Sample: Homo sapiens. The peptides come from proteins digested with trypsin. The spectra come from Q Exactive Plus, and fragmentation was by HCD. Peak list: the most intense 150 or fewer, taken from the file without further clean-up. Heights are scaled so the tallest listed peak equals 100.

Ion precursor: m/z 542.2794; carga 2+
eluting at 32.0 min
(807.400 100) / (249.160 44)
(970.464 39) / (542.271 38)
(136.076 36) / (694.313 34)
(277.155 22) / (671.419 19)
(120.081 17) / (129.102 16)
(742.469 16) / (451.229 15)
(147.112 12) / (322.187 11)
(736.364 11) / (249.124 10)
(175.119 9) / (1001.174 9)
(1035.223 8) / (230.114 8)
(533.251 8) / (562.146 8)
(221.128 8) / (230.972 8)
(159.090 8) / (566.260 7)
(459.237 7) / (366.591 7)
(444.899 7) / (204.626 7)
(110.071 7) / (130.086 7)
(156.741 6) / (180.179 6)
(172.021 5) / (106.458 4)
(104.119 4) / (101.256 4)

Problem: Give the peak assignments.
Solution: y1 +R = 175.12; y2 +F = 322.19; y3 +E = 451.23; y4 +D = 566.26; y5 +Q = 694.31; y6 +L = 807.40; y7 +Y = 970.46; b2 +IY = 277.16; a2 = 249.16; imm(F) = 120.08; imm(Y) = 136.08

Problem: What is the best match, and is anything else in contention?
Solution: IYLQDEFR
Probability correct: 0.99

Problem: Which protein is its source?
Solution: Pyridine nucleotide-disulfide oxidoreductase domain-containing protein 1 (PYROXD1, Q8WU10), residues 266 to 273.